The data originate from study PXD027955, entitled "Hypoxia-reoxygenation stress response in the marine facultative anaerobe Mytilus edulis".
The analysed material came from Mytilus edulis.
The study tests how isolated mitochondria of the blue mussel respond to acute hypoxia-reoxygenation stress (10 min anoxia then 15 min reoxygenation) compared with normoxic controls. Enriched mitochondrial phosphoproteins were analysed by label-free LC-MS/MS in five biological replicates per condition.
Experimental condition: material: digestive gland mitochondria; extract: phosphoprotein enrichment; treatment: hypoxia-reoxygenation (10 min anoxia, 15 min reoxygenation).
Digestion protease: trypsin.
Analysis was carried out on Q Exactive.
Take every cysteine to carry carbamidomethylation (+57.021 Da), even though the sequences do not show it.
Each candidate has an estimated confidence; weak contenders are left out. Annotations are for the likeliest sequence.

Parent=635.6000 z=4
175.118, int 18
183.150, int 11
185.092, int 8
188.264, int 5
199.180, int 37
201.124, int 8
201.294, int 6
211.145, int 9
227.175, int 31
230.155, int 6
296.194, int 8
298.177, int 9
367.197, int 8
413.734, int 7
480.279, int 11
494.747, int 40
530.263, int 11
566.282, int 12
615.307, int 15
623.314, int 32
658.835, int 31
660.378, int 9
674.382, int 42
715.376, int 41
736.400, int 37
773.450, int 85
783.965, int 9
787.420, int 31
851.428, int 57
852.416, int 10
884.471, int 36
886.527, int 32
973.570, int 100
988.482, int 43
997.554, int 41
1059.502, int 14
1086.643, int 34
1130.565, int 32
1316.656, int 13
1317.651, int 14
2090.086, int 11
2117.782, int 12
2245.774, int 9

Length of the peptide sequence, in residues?
23 residues in total.

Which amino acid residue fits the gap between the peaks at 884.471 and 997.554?
Gap 113.083: leucine or isoleucine (L/I), residue mass 113.084.

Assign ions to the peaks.
y1 = 175.118; internal-PL-CO = 183.150; a2 = 199.180; internal-LS = 201.124; internal-PL = 211.145; b2 = 227.175; y8++ = 494.747; y9++ = 530.263; y11++ = 615.307; y5 = 623.314; y12++ = 658.835; y13++ = 715.376; y6 = 736.400; b7 = 787.420; y7 = 851.428; b8 = 884.471; y8 = 988.482; b9 = 997.554; y10 = 1130.565; y12 = 1316.656; y12 13C = 1317.651

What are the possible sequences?
LLETSKDPLILSVAAHDLGEYVR - 0.99